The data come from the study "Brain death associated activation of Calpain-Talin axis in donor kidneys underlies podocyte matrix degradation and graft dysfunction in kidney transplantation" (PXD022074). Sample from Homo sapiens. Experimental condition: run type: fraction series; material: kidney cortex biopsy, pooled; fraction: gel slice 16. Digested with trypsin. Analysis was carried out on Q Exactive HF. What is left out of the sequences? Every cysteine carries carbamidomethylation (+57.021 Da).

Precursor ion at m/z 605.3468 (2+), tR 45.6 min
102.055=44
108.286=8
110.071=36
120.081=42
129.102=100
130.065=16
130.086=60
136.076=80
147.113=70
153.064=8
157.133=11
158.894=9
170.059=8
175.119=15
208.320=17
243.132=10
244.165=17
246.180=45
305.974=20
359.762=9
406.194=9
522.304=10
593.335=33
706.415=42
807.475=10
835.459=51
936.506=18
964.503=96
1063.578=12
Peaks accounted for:
m/z 102.055: imm E
m/z 129.102: y1-H2O
m/z 130.086: y1-NH3
m/z 147.113: y1
m/z 243.132: int(IE)
m/z 246.180: y2
m/z 522.304: b4
m/z 593.335: b5
m/z 706.415: b6
m/z 835.459: b7
m/z 936.506: a8
m/z 964.503: b8
m/z 1063.578: b9
First choice: [Delta:H(2)C(2)]-RLPEAIEEVK - likely
Observed mass: 1208.679 Da